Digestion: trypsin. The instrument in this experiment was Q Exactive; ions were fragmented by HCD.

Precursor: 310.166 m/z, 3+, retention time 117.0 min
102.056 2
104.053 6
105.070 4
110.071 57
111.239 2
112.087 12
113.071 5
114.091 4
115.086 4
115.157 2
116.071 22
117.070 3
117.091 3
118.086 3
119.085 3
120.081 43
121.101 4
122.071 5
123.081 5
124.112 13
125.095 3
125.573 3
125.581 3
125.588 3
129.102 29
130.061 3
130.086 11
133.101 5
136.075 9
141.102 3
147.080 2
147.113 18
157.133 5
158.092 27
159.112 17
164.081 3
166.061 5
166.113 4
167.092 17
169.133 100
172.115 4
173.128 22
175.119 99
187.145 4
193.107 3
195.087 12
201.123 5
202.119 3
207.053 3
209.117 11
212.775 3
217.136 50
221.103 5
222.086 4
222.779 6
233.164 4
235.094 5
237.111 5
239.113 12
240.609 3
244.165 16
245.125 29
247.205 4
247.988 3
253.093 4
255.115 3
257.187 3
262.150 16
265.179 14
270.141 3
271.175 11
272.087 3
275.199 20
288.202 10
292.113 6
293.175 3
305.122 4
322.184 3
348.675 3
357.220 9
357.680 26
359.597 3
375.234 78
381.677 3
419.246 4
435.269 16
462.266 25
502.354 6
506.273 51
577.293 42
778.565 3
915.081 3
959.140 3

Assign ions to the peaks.
y(1) +R (175.119), y(2) +I (288.202), y(3) +S (375.234), y(4) +S (462.266), y(5) +D (577.293), y(6)++ +H (357.680), y(1)-NH3 (158.092), y(2)-NH3 (271.175), y(3)-H2O (357.220), y(6)-H2O++ (348.675), a(2) (187.145), imm(H) (110.071), imm(R-NH3) (112.087)

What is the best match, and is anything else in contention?
LTHDSSIR [very strong, 99%]

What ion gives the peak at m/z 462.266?
m/z 462.266 is assigned as y(4), that is, the last 4 residues (SSIR), charge 1+.

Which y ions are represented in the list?
y1, y2, y3, y4, y5 and y6.

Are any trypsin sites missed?
Count: 0.

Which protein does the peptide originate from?
Fibrinogen gamma chain (FGG, P02679, Homo sapiens), residues 127 to 134.